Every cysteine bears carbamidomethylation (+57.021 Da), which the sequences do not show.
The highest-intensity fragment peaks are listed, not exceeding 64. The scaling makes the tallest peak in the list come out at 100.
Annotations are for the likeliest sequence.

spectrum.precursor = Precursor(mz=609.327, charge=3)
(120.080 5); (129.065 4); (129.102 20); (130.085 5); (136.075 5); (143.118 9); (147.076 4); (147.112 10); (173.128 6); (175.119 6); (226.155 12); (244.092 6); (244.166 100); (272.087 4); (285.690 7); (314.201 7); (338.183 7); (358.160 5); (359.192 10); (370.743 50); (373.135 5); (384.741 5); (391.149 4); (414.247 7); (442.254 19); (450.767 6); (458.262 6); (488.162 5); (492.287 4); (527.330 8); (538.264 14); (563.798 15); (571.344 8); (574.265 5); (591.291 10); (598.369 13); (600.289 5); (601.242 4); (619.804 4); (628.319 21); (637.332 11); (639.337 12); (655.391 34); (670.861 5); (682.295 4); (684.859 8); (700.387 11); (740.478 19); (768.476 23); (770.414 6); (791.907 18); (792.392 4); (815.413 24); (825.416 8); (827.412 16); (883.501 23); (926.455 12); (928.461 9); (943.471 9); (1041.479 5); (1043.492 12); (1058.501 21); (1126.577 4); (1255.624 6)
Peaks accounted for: y1 +K (147.112) | y2 +P (244.166) | y3 +D (359.192) | y4 +V (458.262) | y5 +L (571.344) | y6 +E (700.387) | y7 +D (815.413) | y8 +Q (943.471) | y9 +D (1058.501) | b3 +RKE (414.247) | b4 +I (527.330) | b5 +A (598.369) | b6 +G (655.391) | b7 +I (768.476) | b7^2 (384.741) | b8 +D (883.501) | b8^2 (442.254) | b10 +QD (1126.577) | b10^2 (563.798) | b11 +E (1255.624) | b11^2 (628.319) | b12^2 +L (684.859) | b14^2 +VD (791.907) | y1-H2O (129.102) | y1-NH3 (130.085) | y2-H2O (226.155) | y8-NH3 (926.455) | y9-NH3 (1041.479) | b11-NH3^2 (619.804) | a7 (740.478) | internal AG (129.065) | internal DQ (244.092) | internal DEL (358.160) | internal QDE (373.135) | internal DQDE (488.162)
Leading candidate: RKEIAGIDQDELVDPK
Certainty: very strong, 99%
Modifications: none | Chemical formula: C78H132N22O28 | Theoretical neutral mass: 1824.9581 Da | Cleavages seen: 13 of 15 | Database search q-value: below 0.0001 | Taxon: Pisum sativum | Neutral mass: 1824.959 Da | Order not fixed by the main ion series: R1-E3

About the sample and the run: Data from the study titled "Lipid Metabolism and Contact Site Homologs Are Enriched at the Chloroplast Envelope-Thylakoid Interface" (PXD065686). In terms of species, the sample is from Lathyrus oleraceus. Sample details: material: chloroplast membrane fraction; extract: sucrose gradient membrane fraction, in-gel tryptic digest. Cleaved with trypsin. Mass spectrometer: Orbitrap Eclipse.